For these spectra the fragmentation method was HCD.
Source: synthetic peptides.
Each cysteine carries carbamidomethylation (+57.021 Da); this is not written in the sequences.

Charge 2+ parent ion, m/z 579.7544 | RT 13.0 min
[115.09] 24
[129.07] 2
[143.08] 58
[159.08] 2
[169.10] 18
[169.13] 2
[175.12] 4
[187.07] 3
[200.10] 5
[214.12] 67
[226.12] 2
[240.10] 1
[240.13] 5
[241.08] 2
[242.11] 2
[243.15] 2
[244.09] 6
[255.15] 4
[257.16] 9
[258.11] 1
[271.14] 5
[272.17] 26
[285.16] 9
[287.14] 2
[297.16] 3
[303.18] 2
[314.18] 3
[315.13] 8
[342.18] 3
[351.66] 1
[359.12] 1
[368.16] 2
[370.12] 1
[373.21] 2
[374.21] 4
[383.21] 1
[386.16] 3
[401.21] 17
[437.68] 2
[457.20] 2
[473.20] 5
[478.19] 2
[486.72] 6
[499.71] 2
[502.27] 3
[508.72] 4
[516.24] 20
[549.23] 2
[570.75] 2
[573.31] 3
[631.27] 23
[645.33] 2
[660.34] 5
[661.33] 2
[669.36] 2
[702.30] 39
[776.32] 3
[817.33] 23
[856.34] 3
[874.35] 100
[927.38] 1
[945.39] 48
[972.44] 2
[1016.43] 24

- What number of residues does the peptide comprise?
  Residues: 12.

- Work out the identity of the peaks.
  * 175.12 = y1 +R
* 272.17 = y2 +P
* 401.21 = y3 +E
* 516.24 = y4 +D
* 631.27 = y5 +D
* 702.30 = y6 +A
* 351.66 = y6++
* 817.33 = y7 +D
* 874.35 = y8 +G
* 437.68 = y8++
* 945.39 = y9 +A
* 473.20 = y9++
* 1016.43 = y10 +A
* 508.72 = y10++
* 143.08 = b2 +AA
* 214.12 = b3 +A
* 285.16 = b4 +A
* 342.18 = b5 +G
* 457.20 = b6 +D
* 255.15 = y2-NH3
* 383.21 = y3-H2O
* 856.34 = y8-H2O
* 927.38 = y9-H2O
* 499.71 = y10-H2O++
* 115.09 = a2
* 257.16 = a4
* 314.18 = a5
* 570.75 = precursor-H2O++
* 129.07 = int. AG
* 159.08 = int. DA-CO
* 187.07 = int. DA
* 200.10 = int. AAG
* 244.09 = int. AGD
* 271.14 = int. AAAG
* 315.13 = int. AAGD
* 359.12 = int. GDAD

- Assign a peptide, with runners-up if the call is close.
  AAAAGDADDEPR - 99%

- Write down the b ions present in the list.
  b2, b3, b4, b5 and b6.

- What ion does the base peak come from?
  The ion observed at m/z 874.35 is y8. It represents the last 8 residues (GDADDEPR), charge 1+.